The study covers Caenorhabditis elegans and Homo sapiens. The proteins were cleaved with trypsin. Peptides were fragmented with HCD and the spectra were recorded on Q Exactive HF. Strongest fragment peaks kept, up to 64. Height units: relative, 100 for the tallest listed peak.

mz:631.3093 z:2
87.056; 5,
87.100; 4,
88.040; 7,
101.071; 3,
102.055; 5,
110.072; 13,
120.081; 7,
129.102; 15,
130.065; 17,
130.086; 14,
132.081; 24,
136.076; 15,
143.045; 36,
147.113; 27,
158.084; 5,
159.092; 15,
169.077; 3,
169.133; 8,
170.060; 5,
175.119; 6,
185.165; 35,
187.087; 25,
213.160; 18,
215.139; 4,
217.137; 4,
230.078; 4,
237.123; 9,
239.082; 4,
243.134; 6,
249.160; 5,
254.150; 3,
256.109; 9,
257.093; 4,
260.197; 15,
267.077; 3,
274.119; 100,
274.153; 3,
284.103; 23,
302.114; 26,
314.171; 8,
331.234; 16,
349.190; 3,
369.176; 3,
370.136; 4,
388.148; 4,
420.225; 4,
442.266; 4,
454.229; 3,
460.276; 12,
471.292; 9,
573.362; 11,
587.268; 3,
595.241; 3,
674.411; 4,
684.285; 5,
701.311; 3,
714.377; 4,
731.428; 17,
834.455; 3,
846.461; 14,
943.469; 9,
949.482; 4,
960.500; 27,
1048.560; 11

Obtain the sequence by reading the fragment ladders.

The precursor is at m/z 631.3093, its charge is 2+, and its neutral mass is 1260.604 Da.

y fragments, read from the C-terminus, starting with one water and one proton (19.018):
y1 147.113: +128.095 = K
y2 260.197: +113.084 = L/I
y3 331.234: +71.037 = A
y4 460.276: +129.042 = E
y5 573.362: +113.086 = L/I
y6 674.411: +101.049 = T
y7 731.428: +57.017 = G
y8 846.461: +115.033 = D
y9 960.500: +114.039 = N
Taking the last y ion from MH+ leaves 301.11 = tentatively D + W, order unknown

Together the steps give <301.11>NDGTLEALK, with each open stretch written as its mass. L = Leu or Ile.

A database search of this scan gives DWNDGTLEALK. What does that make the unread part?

Gap 301.11 -> DW (301.106)
Peptide mass: 1260.599 Da (calculated).

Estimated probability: 99%
Ions assigned: 87.056 [imm(N)] | 88.040 [a1] | 102.055 [imm(E)] | 129.102 [y1-H2O] | 130.086 [y1-NH3] | 147.113 [y1] | 159.092 [imm(W)] | 215.139 [internal-TL] | 230.078 [internal-ND] | 243.134 [internal-LE] | 260.197 [y2] | 274.119 [a2] | 284.103 [b2-H2O] | 302.114 [b2] | 314.171 [internal-LEA] | 331.234 [y3] | 388.148 [internal-NDGT] | 442.266 [y4-H2O] | 460.276 [y4] | 573.362 [y5] | 674.411 [y6] | 731.428 [y7] | 846.461 [y8] | 943.469 [y9-NH3] | 960.500 [y9]